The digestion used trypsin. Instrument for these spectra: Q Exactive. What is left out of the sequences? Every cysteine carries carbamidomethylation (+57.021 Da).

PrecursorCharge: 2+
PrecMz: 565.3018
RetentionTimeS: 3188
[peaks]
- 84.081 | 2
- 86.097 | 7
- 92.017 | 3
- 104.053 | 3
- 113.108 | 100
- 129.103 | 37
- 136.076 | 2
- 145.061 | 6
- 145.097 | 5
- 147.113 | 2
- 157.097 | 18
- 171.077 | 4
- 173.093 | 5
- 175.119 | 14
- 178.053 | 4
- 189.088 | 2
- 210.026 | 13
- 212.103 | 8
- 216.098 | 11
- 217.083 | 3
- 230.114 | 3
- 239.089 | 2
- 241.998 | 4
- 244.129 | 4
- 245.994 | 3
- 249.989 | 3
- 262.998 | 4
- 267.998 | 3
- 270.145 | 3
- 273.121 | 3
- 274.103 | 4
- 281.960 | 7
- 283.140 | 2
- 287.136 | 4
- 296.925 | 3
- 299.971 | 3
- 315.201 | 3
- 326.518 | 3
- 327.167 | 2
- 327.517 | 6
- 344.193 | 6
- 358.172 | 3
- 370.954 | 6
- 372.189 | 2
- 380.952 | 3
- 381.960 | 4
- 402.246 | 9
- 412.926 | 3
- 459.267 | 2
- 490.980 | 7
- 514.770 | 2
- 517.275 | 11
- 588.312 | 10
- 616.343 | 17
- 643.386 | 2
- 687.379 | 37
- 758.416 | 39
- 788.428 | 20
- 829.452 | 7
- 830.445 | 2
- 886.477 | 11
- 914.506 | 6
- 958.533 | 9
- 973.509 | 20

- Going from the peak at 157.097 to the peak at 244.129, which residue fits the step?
  The gap comes to 87.032. The residue that fits is serine (S), residue mass 87.032.

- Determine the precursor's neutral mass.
  Mass (neutral) 1128.589 Da, computed as (m/z − 1.00728) × 2.

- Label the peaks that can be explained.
  L/I immonium	86.10
a2	129.10
internal SG	145.06
b2	157.10
y1	175.12
internal SGA	216.10
b3	244.13
b4-H2O	283.14
internal SGAA	287.14
y6²⁺	344.19
b5	372.19
y3	402.25
y4	517.28
y5	616.34
y6	687.38
y7	758.42
y8	829.45
y9	886.48
y10	973.51

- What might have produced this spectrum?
    GVSGAAAVDNLR (confident, 99%)

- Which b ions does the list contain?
  b2, b3 and b5.

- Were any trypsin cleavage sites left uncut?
  Count: 0.

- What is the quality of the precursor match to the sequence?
  The expected m/z is 565.3016, making the error +0.3 ppm.